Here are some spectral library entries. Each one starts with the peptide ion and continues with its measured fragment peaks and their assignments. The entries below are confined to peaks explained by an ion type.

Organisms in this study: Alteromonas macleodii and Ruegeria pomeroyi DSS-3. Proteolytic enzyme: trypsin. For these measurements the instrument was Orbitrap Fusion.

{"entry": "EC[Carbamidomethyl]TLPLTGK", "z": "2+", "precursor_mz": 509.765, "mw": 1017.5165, "x": [183.149,186.123,187.144,197.128,204.134,211.144,215.139,258.163,262.085,272.069,287.171,290.080,294.180,305.181,312.191,369.212,373.117,391.127,400.255,418.265,425.275,486.200,497.308,515.318,610.388,628.401,729.449], "h": [8,3,7,2,13,11,4,4,4,20,4,6,3,42,14,5,24,3,2,8,1,1,10,100,2,12,19], "annotation": ["int. LP-CO","y2-H2O","int. TL-CO","int. TL-H2O","y2","int. LP","int. TL","y5^2","a2","b2-H2O","y3-H2O","b2","int. TLP-H2O","y3","int. TLP","int. PLTG","b3-H2O","b3","y4-H2O","y4","int. TLPL","b4-H2O","y5-H2O","y5","y6-H2O","y6","y7"]}
Est. probability: 0.99

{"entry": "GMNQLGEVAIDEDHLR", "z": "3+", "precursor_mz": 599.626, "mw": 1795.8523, "x": [158.093,159.076,161.074,171.112,175.119,187.071,189.069,201.123,229.118,242.150,243.108,286.139,288.203,300.153,356.193,357.175,425.261,449.226,484.747,526.243,534.281,540.290,627.307,669.329,683.852,766.347,784.356,897.442,968.477,1067.547,1253.606], "h": [13,13,39,21,75,46,23,25,17,16,56,38,20,30,10,22,50,15,13,15,14,14,21,35,12,12,100,67,92,28,25], "annotation": ["y1-NH3","int. GE-CO","a2","int. LG","y1","int. GE","b2","int. EV-CO","int. EV","int. QL","int. NQ","int. GEV","y2","int. LGE","int. NQL","int. GEVA","y3","y7^2","y8^2","b5-H2O","y9^2","y4","y11^2","y5","y12^2","y6-H2O","y6","y7","y8","y9","y11"]}
Est. probability: 0.99

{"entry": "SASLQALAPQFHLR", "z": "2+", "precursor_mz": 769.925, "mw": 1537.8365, "x": [157.133,158.092,159.076,169.097,173.128,175.118,183.112,185.128,200.103,201.123,226.119,228.098,242.150,246.108,313.186,329.182,341.181,572.326,797.439,868.479,981.559,1052.597,1180.664], "h": [7,6,29,6,19,42,6,11,5,25,8,26,10,29,25,9,26,6,100,77,56,64,39], "annotation": ["int. AL-CO","y1-NH3","b2","int. AP","int. SL-CO","y1","int. SL-H2O","int. AL","int. QA","int. SL","int. PQ","b3-H2O","int. LQ","b3","int. LQA","int. SLQ","b4-H2O","y4","y6","y7","y8","y9","y10"]}
Est. probability: 0.99

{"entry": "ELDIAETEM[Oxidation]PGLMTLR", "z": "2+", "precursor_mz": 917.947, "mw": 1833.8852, "x": [175.119,185.128,201.087,201.123,215.139,225.123,229.117,243.134,300.154,314.169,340.151,358.160,389.248,429.199,453.238,471.241,520.289,787.445,870.485,934.480,1063.527,1100.578,1164.575,1229.616,1293.612,1300.654,1364.653], "h": [55,10,40,39,44,35,14,9,11,9,55,63,14,13,10,12,12,100,14,29,26,56,33,44,39,56,39], "annotation": ["y1","int. IA","int. AE","int. LD-CO","a2","b2-H2O","int. LD","b2","int. DIA","int. IAE","b3-H2O","b3","y3","int. DIAE","b4-H2O","b4","y4","y7","y8-CH4SO","y8","y9","y10-CH4SO","y10","y11-CH4SO","y11","y12-CH4SO","y12"]}
Est. probability: 0.99

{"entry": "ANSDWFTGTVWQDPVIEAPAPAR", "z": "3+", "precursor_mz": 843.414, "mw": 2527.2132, "x": [159.091,169.097,169.133,173.091,175.119,183.076,186.087,197.128,201.087,201.123,213.087,215.138,243.132,244.091,312.153,326.181,343.206,388.149,414.243,430.174,494.273,511.300,582.336,711.378,824.462,1020.580,1135.611,1245.651,1246.659], "h": [48,12,29,32,36,8,13,30,52,11,7,10,19,11,9,9,10,7,6,6,7,100,68,64,49,70,12,32,35], "annotation": ["immonium W","int. AP","int. PV-CO","int. EA-CO","y1","int. EA-H2O","b2","int. PV","int. EA","int. TV","int. DP","int. IE-CO","int. IE","int. QD","int. DPV","y3-NH3","y3","b4","y4","int. WQD","y5-NH3","y5","y6","y7","y8","y10","y11","y12-H2O","y12-H2O iso1"]}
Est. probability: 0.99